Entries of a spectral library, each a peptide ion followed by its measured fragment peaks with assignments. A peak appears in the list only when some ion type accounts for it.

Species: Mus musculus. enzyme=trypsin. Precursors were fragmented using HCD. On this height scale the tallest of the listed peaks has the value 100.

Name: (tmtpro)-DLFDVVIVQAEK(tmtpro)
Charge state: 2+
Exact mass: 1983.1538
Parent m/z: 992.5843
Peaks
120.081 23 imm. F; 305.214 20 intact tag
420.241 32 b1; 451.320 77 y1
651.397 26 y3; 779.457 43 y4
795.420 100 b4; 878.530 33 y5
894.488 57 b5; 1090.672 16 y7
1106.641 54 b7; 1205.711 24 b8
1304.776 18 y9
END
Est. probability: 0.99

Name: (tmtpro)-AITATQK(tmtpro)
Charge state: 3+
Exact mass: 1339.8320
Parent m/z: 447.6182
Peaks
145.097 8 int(TA-CO); 155.082 7 int(TA-H2O)
173.092 6 int(TA); 230.114 11 int(TQ)
281.680 15 y2-NH3++; 305.214 13 intact tag
340.717 4 y3++; 348.256 5 a1
367.231 4 y4-H2O++; 376.252 48 b1
451.320 100 y1; 461.342 5 a2
489.336 59 b2; 561.371 6 y2-H2O
562.353 33 y2-NH3; 572.373 48 b3-H2O
579.379 37 y2; 590.384 58 b3
633.427 6 a4; 643.410 11 b4-H2O
661.421 47 b4; 680.426 15 y3
733.453 5 y4-H2O; 744.458 8 b5-H2O
751.464 4 y4; 762.468 7 b5
END
Est. probability: 0.99

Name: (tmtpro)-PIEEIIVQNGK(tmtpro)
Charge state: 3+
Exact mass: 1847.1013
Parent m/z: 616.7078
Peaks
185.165 4 int(IV-CO); 213.160 3 int(IV)
228.134 8 int(VQ); 243.109 3 int(QN)
259.093 5 int(EE); 305.214 5 intact tag
451.321 12 y1; 508.342 34 y2
515.352 12 b2; 605.358 8 y3-NH3
622.385 47 y3; 644.394 17 b3
732.432 5 y4-H2O; 733.417 23 y4-NH3
745.442 3 a4; 750.443 26 y4
773.436 100 b4; 832.485 5 y5-NH3
849.512 15 y5; 858.526 5 a5
886.521 80 b5; 962.595 2 y6
999.605 33 b6; 1098.673 9 b7
END
Est. probability: 0.99